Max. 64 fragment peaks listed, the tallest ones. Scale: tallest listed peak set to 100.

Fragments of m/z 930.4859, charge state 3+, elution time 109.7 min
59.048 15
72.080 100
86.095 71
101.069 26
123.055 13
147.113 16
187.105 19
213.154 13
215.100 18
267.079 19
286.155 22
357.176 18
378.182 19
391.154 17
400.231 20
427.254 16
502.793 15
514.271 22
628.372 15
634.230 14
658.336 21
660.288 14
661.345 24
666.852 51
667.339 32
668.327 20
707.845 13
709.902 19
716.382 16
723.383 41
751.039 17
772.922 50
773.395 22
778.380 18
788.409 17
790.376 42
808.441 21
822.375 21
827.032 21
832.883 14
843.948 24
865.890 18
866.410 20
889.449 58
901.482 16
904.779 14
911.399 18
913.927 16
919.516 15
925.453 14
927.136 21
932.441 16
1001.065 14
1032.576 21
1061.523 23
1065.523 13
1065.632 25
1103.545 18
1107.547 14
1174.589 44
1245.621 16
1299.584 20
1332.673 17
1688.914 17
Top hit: not identified
Observed mass: 2788.436 Da

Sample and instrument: Origin (species): Morus alba. Sample conditions: material: suspension culture cells; extract: total protein, phenol extraction, tryptic digest. Digestion protease: trypsin. Mass spectrometer: 6550 iFunnel Q-TOF LC/MS. Fragmentation method: CID.